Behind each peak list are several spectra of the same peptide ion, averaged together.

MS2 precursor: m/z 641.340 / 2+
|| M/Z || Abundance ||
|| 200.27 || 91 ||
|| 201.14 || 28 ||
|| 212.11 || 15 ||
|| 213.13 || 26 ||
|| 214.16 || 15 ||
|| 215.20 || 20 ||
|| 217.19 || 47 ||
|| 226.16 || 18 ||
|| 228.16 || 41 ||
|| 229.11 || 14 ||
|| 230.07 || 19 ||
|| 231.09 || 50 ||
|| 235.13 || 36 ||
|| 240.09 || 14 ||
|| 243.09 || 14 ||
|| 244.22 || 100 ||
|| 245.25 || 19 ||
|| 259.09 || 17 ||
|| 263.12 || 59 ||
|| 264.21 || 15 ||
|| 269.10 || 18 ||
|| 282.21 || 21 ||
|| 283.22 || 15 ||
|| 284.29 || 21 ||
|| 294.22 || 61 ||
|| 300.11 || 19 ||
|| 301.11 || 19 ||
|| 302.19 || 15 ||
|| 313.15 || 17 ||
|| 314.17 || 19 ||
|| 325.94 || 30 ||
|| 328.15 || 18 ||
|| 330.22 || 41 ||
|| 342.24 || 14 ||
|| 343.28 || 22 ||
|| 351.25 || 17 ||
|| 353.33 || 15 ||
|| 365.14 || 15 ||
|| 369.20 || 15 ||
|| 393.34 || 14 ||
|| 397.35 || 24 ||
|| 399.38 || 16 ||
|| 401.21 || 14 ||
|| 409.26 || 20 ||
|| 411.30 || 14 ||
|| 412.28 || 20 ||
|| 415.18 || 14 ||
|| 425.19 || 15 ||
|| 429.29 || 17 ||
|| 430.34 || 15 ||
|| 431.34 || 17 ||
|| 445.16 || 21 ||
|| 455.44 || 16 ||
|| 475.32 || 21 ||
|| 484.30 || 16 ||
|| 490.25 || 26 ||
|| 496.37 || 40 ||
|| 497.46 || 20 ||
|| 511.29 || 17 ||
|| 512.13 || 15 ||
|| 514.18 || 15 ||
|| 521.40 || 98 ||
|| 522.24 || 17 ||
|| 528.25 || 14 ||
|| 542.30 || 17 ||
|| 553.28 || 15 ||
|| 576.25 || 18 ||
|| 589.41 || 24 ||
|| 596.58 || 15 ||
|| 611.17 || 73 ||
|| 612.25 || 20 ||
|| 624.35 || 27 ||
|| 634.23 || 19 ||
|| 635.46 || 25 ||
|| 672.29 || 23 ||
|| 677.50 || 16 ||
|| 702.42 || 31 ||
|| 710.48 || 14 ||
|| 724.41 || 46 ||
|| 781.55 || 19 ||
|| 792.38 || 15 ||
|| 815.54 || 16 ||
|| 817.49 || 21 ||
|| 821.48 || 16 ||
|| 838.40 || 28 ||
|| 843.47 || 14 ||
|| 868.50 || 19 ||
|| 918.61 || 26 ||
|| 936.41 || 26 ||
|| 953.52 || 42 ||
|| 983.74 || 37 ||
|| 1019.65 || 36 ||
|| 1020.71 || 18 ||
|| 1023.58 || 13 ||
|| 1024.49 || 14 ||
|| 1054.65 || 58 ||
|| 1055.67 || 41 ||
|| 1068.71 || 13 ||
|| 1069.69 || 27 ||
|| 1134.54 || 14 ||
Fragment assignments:
244.22: y2 +PK
343.28: y3 +V
490.25: y4 +F
589.41: y5 +V
702.42: y6 +L
817.49: y7 +D
918.61: y8 +T
1019.65: y9 +T
1134.54: y10 +D
263.12: b2 +FD
792.38: b7
226.16: y2-18
235.13: a2
1020.71: y9 iso1
Peptide matches:
1. FDTTDLVFVPK (prob. 99%)
Elemental formula: C61H92N12O18
Matched intensity: 18%
From protein: Type I restriction enzyme EcoKI specificity subunit (hsdS, P05719)
Location: 54-64
Taxon: Escherichia coli
Residues the ladder does not order: P10-K11

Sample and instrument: Species of origin: Escherichia coli. Note that fragmentation was by HCD. MS2 resolution: low (0.5 m/z tolerance).